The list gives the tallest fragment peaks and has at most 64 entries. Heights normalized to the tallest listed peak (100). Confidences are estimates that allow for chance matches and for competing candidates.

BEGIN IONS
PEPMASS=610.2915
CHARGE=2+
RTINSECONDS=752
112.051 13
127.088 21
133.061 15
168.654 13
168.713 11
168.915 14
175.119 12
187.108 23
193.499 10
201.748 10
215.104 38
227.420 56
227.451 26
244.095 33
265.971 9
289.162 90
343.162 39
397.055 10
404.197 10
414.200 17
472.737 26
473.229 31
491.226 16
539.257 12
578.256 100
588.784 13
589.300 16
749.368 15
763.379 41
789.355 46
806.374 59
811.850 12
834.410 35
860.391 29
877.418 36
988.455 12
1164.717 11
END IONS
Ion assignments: 175.12 y1, 187.11 a2, 215.10 b2, 244.10 DQ internal, 289.16 y2, 343.16 b3, 404.20 y3, 414.20 b4, 491.23 y4, 578.26 y5, 749.37 y6, 789.36 y7-NH3, 806.37 y7, 860.39 y8-NH3, 877.42 y8, 988.46 y9-NH3
Leading candidate: VDQAGK[Carbamyl]SSDNR (0.90)
Mods: carbamylation on K6
Molecular formula: C46H78N18O21
Monoisotopic mass: 1218.5589 Da
Matched intensity: 59%
From protein: Cold-inducible RNA-binding protein (CIRBP, Q14011)
Protein positions: 79-89
Residues whose order the peaks leave open: V1-D2

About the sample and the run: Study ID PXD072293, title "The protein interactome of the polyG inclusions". The sample comes from Homo sapiens. HEK293T nuclei treated with DNase/RNase, washed with 2 M NaCl and 4% sarcosyl, ultracentrifuged to an insoluble inclusion fraction; trypsin digestion; label-free LC-MS/MS. Digestion of the proteins employed trypsin. Data were collected with HCD fragmentation on timsTOF Pro.